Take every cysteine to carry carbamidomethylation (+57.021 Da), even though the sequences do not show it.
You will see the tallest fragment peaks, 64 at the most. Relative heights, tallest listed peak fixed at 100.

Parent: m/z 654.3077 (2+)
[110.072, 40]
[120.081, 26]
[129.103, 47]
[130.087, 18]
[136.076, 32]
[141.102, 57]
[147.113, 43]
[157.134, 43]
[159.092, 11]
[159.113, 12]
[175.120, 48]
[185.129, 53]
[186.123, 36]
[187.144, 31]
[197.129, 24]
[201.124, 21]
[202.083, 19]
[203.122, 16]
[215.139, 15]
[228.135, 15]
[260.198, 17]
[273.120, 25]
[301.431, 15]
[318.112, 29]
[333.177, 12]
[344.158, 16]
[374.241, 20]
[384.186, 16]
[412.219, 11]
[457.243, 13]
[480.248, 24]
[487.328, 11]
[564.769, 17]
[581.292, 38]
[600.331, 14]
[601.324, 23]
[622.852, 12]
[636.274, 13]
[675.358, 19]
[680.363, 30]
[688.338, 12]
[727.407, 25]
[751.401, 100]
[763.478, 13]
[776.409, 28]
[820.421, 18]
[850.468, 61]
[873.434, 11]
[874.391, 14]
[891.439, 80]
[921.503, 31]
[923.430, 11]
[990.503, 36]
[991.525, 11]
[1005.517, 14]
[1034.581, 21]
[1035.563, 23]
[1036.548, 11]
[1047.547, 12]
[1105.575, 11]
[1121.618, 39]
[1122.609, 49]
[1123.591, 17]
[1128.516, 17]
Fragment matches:
175.120: y1
675.358: y5
776.409: y6
891.439: y7
990.503: y8
318.112: b3
873.434: y7-H2O
Assignment: ADMVDTQQLMR (prob. 0.99)
Explained intensity: 15%; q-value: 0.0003; Protein match: EH domain-containing protein 2b (ehd2b, Q6P3J7); Position in protein: 219-229; Species: Danio rerio; Neutral mass: 1306.601 Da

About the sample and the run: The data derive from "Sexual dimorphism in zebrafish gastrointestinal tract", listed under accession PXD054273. The material is from Danio rerio. Experimental condition: material: gastrointestinal tract. Protein cleavage by trypsin. The peptide ions were fragmented by HCD; the mass spectrometer was Q Exactive HF.